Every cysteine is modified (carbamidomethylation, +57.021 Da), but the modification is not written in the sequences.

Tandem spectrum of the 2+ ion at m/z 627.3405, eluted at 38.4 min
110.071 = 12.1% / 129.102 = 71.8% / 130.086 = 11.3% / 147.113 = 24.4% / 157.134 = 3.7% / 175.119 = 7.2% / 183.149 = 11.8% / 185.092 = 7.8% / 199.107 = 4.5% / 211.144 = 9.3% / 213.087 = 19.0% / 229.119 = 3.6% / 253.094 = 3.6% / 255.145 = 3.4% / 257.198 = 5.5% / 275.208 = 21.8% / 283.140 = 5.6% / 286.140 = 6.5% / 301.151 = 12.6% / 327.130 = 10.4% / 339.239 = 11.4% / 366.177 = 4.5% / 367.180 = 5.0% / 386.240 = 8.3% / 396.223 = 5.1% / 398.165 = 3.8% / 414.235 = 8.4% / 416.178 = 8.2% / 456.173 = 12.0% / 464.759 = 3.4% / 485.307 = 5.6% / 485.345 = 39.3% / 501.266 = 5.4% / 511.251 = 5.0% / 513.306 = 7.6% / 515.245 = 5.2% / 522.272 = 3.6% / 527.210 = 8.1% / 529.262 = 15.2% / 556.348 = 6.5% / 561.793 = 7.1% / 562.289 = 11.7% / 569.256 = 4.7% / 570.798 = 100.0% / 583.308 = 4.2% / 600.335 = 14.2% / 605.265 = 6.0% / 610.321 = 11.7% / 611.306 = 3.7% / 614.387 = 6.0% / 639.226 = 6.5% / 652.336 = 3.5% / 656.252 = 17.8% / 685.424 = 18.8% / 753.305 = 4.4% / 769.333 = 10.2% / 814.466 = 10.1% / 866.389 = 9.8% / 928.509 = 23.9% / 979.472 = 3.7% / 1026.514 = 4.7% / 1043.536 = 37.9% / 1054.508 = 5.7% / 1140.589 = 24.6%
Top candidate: IPDNEAEPIKK
How sure: 99%
Mods: none | Chemical formula: C55H92N14O19 | Theoretical neutral mass: 1252.6663 Da | Explained intensity: 72% | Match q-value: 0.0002 | Residues whose order the peaks leave open: none
Labelled peaks:
y1: 147.113
y2: 275.208
y4: 485.345
y5: 614.387
y6: 685.424
y7: 814.466
y8: 928.509
y8++: 464.759
y9: 1043.536
y9++: 522.272
y10: 1140.589
y10++: 570.798
b2: 211.144
b5: 569.256
b7: 769.333
b8: 866.389
b9: 979.472
y1-H2O: 129.102
y1-NH3: 130.086
y2-H2O: 257.198
y9-NH3: 1026.514
y10-H2O++: 561.793
y10-NH3++: 562.289
a2: 183.149
int. PD-CO: 185.092
int. PD: 213.087
int. PDN: 327.130
int. PIK: 339.239
int. PDNE: 456.173
int. PDNEA: 527.210
int. PDNEAE: 656.252

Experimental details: The digest was prepared with trypsin. The fragmentation method was HCD, and the measurements were made on Orbitrap Exploris 480.